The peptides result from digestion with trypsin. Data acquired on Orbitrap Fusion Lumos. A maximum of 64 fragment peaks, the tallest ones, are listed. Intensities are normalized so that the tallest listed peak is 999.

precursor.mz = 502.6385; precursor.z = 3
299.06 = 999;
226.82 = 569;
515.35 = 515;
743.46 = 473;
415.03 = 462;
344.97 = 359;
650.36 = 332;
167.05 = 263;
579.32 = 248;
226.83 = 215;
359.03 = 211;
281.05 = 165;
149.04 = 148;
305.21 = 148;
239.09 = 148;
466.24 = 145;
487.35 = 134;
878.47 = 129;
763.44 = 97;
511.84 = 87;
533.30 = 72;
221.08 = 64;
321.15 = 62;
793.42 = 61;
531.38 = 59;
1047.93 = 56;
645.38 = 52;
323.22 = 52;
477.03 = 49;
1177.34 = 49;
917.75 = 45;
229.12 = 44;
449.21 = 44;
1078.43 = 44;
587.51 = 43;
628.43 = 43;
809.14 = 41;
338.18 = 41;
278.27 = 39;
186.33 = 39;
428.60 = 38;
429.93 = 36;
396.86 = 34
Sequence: [TMTpro]-PILDIALQYR
How sure: 99%
Close rivals: nothing close
PTMs: a TMTpro tag on the N-terminus
Formula: C64[13C]7H117N15[15N]2O18
Precursor mass error: -0.1 ppm
Matched intensity: 35%
Precursor neutral mass: 1504.894 Da
Matched peaks:
- y2, 338.18
- y3, 466.24
- y4, 579.32
- y5, 650.36
- y6, 763.44
- y7, 878.47
- b2, 515.35
- b3, 628.43
- b4, 743.46
- y2-NH3, 321.15
- y3-NH3, 449.21
- a2, 487.35
- whole tag, 305.21